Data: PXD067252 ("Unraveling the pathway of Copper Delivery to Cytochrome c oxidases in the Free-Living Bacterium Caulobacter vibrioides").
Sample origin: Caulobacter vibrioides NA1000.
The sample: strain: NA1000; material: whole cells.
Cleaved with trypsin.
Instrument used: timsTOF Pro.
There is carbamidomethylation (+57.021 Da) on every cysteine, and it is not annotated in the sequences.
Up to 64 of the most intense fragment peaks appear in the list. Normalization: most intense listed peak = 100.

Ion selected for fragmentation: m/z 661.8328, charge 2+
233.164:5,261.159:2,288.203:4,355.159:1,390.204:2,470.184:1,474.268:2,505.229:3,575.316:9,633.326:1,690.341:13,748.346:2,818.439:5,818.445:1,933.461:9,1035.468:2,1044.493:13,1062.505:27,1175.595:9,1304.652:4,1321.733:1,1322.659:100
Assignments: 233.164 = a2 | 261.159 = b2 | 288.203 = y2 | 390.204 = b3 | 474.268 = y4 | 505.229 = b4 | 575.316 = y5 | 633.326 = b5 | 690.341 = y6 | 748.346 = b6 | 818.439 = y7 | 933.461 = y8 | 1035.468 = b9 | 1044.493 = y9-H2O | 1062.505 = y9 | 1175.595 = y10 | 1322.659 = prec
Ranking:
  FIEDKDTGELR	0.99
Modified residues: none | Formula: C57H91N15O21 | Error: -0.3 ppm | Share of listed intensity explained: 96% | Cleavages seen: 8 of 10 | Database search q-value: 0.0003 | Peptide ends: one end was not made by the enzyme